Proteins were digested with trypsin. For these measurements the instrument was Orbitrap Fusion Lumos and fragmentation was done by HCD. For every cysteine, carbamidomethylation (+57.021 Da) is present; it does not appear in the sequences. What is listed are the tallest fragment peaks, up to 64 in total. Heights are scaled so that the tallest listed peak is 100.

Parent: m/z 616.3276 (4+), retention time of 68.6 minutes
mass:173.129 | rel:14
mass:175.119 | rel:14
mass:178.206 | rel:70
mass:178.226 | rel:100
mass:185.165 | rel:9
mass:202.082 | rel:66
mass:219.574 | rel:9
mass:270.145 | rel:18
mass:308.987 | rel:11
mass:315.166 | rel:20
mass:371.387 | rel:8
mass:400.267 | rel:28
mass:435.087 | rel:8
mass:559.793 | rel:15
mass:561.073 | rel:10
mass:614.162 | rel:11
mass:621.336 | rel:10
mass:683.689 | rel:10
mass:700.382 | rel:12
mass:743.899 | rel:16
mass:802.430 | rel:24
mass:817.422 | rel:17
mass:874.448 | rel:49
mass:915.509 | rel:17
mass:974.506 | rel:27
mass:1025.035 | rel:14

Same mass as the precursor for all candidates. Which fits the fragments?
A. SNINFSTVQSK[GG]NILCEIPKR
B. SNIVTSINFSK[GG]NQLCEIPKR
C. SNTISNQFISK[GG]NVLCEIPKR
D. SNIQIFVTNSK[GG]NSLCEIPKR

Pick B, SNIVTSINFSK[GG]NQLCEIPKR.

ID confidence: confident, 99%
Fragment annotation: y(1) (175.12), b(2) (202.08), b(3) (315.17), y(3) (400.27), y(16)+++ (683.69), y(10)++ (700.38), y(11)++ (743.90), y(6) (802.43), y(12)++ (817.42), y(13)++ (874.45), y(7) (915.51), y(15)++ (974.51), y(16)++ (1025.04)